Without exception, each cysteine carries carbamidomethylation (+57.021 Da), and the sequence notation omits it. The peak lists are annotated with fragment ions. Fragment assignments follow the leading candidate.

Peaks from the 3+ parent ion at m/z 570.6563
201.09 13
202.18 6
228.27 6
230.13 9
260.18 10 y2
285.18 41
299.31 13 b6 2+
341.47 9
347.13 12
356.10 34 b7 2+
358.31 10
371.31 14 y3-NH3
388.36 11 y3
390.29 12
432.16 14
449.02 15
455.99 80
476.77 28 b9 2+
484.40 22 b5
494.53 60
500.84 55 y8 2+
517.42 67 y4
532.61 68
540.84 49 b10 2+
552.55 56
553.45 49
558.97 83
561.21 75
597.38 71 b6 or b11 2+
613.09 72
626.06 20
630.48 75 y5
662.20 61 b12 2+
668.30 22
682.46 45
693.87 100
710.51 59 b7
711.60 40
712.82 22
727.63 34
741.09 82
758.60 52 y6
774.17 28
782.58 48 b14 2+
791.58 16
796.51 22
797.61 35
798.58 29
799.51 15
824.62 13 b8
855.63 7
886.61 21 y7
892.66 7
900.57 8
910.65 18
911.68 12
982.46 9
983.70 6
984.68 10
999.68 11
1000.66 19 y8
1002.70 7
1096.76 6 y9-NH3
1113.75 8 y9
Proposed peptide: SGKNPIINQQIEQLK
Match confidence: very strong
Monoisotopic mass: 1708.9472 Da
Mass error: -0.1 ppm
Explained intensity: 36%
Bonds covered: 10 of 14
Observed mass: 1708.947 Da

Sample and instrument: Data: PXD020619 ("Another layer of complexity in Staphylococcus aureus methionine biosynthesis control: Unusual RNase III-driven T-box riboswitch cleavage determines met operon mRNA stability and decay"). The biological material was derived from Staphylococcus aureus subsp. aureus str. Newman. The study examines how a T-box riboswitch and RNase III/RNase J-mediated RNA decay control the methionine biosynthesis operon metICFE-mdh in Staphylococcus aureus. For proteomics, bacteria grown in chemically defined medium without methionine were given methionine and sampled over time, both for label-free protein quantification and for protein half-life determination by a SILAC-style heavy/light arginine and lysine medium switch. The sample: strain: Newman; material: cells; medium: chemically defined medium without methionine; treatment: methionine addition after methionine deprivation; dose: 10 mM methionine. The digestion used trypsin. MS2 resolution: low (0.5 m/z tolerance).